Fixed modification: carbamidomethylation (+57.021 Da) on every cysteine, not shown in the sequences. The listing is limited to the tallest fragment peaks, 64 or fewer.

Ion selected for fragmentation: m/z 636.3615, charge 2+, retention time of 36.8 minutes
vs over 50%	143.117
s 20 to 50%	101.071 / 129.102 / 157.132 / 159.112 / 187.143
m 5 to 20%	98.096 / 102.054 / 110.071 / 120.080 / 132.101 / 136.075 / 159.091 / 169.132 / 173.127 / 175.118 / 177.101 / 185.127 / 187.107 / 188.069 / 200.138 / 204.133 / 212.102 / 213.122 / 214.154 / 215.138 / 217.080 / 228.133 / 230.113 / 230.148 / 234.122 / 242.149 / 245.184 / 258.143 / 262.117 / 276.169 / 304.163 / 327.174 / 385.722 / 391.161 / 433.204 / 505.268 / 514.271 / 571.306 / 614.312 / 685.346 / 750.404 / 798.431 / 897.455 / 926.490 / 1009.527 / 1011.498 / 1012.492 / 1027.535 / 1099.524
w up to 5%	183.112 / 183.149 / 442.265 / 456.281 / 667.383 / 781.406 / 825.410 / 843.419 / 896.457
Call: ALKEENIQTLL
Confidence: 0.99
Modifications: none; Bonds covered: 8 of 10; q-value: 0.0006; Protein: Multifunctional protein CAD (CAD, P27708); Position in protein: 422-432; Species: Homo sapiens; Specificity: one end was not made by the enzyme; Stretches of unproven order: A1-L2, K3-E4
Labelled peaks:
132.101: y1
245.184: y2
185.127: b2
442.265: b4
571.306: b5
685.346: b6
798.431: b7
926.490: b8
1027.535: b9
514.271: b9++
456.281: y4-H2O
781.406: b7-NH3
1009.527: b9-H2O
505.268: b9-H2O++
157.132: a2
101.071: Q immonium
102.054: E immonium

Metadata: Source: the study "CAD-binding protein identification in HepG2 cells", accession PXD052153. Species of origin: Homo sapiens. Conditions of this sample: strain: HepG2; material: cell lysate; genotype: stable expression of FLAG-tagged CAD; treatment: pull-down with bait FLAG-CAD; extract: anti-FLAG M2 affinity purification, on-bead tryptic digest. Peptides were produced with trypsin as the protease. Fragmentation: HCD; instrument: Q Exactive.